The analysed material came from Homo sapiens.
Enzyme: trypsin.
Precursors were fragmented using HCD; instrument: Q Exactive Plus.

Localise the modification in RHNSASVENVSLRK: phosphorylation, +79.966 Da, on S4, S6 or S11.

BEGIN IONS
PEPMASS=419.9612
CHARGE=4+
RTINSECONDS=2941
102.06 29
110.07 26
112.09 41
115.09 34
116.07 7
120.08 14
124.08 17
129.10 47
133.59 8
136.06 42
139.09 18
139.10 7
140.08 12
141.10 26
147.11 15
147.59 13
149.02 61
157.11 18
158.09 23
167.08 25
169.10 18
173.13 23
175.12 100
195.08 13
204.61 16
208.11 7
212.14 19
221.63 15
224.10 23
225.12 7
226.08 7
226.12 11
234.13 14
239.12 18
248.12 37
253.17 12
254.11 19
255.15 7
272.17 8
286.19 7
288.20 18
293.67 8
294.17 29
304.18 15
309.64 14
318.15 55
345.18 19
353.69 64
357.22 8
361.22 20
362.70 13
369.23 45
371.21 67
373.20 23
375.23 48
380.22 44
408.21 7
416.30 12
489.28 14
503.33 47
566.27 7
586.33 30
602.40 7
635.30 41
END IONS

The position is S6, as in RHNSAS[Phospho]VENVSLRK. Evidence: b4^2+ at 248.12 and b5 at 566.27. Fits S6. Does not fit S4. The modification must be on S6, not on S11, to fit y4 at 503.33 and y5 at 602.40.

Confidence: 0.90
Lower-ranked matches: RHNS[Phospho]ASVENVSLRK, 0.10
Labelled peaks under the best match:
- immonium E, 102.06
- immonium H, 110.07
- immonium R-NH3, 112.09
- y1-H2O, 129.10
- y1, 147.11
- b2^2+, 147.59
- b3^2+, 204.61
- b4-H2O^2+, 239.12
- b4^2+, 248.12
- y2-NH3, 286.19
- b2, 294.17
- b6-H3PO4^2+, 318.15
- int. SLR, 357.22
- a3, 380.22
- b3, 408.21
- y3, 416.30
- y4, 503.33
- b5, 566.27
- y11-H3PO4^2+, 586.33
- y5, 602.40
- b6-H3PO4, 635.30